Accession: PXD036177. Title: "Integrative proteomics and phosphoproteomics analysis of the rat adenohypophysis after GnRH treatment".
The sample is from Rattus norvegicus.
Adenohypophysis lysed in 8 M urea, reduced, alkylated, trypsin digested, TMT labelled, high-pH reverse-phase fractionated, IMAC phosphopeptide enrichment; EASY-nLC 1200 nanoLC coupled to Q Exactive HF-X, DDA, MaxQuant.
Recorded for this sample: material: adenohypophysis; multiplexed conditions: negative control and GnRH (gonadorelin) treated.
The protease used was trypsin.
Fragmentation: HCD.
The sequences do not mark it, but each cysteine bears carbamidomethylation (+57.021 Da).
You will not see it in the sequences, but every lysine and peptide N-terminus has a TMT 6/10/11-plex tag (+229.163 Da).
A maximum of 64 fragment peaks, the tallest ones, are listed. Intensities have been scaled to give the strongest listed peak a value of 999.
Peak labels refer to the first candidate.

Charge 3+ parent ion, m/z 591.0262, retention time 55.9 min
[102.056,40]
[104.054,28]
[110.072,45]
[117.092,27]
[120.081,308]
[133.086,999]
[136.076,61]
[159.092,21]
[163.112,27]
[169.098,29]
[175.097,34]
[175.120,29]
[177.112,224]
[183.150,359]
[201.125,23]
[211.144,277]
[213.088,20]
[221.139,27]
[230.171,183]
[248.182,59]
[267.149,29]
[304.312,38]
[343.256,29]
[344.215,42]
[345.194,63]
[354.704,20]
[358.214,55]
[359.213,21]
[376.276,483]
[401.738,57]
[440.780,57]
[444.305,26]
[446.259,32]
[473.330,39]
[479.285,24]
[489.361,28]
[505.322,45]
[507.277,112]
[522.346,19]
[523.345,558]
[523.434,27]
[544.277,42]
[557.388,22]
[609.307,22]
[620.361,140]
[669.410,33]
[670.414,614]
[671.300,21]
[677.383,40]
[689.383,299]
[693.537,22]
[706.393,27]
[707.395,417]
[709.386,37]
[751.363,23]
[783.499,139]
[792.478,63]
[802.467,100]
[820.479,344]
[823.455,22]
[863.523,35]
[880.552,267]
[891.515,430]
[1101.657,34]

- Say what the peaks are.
  376.276 y1; 523.345 y2; 670.414 y3; 783.499 y4; 880.552 y5; 440.780 y5^2; 344.215 b1; 507.277 b2; 620.361 b3; 707.395 b4; 820.479 b5; 891.515 b6; 1101.657 b8; 863.523 y5-17; 689.383 b4-18; 802.467 b5-18; 479.285 a2; 792.478 a5; 169.098 AP internal; 183.150 PL-28 internal; 201.125 LS internal; 211.144 PL internal; 358.214 PLF internal; 120.081 immonium F; 136.076 immonium Y; 230.171 intact tag

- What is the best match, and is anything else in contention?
  NYLSLAPLFFK - high

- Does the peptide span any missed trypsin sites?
  No, none.

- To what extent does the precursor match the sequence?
  The error is +4.6 ppm, given a calculated m/z of 591.0235.